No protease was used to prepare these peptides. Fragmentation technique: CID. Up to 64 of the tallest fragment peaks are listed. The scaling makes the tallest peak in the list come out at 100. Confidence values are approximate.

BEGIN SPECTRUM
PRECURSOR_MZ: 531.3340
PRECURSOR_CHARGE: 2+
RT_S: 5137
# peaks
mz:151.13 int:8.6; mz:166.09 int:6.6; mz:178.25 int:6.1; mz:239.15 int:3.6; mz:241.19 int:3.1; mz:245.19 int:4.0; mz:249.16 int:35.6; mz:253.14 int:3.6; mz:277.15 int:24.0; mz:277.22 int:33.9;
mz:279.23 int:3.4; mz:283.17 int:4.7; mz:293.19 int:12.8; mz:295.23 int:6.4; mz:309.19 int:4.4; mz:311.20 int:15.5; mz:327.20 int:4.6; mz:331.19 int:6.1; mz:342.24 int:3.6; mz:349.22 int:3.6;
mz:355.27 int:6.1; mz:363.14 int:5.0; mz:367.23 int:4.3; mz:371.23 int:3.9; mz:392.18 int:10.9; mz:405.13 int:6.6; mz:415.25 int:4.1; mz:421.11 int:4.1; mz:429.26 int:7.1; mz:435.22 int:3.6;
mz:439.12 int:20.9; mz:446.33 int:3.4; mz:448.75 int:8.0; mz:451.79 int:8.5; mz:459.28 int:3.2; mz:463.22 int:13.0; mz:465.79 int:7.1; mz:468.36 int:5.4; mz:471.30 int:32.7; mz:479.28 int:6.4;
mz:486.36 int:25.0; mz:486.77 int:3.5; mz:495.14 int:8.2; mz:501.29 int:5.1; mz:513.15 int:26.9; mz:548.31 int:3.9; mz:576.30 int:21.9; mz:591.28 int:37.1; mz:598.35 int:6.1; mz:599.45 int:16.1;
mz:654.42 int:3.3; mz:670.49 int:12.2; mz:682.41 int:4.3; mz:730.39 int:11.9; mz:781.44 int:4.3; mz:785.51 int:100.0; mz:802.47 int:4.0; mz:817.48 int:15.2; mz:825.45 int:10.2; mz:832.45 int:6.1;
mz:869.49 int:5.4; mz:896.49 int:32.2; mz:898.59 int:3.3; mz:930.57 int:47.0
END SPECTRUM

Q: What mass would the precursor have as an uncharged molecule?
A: The neutral mass is 1060.653 Da, from (m/z − 1.00728) × 2.

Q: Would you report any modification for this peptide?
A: Negative.

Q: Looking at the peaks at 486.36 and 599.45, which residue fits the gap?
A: For a gap of 113.09, the match is leucine or isoleucine (L/I), with residue mass 113.08.

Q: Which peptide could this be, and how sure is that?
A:
1) YLDAIKLLL: 0.99

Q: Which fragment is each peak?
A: [(245.19, "y2 +LL"), (486.36, "y4 +KL"), (599.45, "y5 +I"), (670.49, "y6 +A"), (785.51, "y7 +D"), (898.59, "y8 +L"), (277.15, "b2 +YL"), (392.18, "b3 +D"), (463.22, "b4 +A"), (576.30, "b5 +I"), (817.48, "b7 +KL"), (930.57, "b8 +L"), (465.79, "b8++"), (468.36, "y4-H2O"), (249.16, "a2"), (435.22, "a4"), (548.31, "a5"), (355.27, "int(IKL)")]

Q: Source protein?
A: Inversin (INVS, Q9Y283), residues 501 to 509.

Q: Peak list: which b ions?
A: b2, b3, b4, b5, b7 and b8.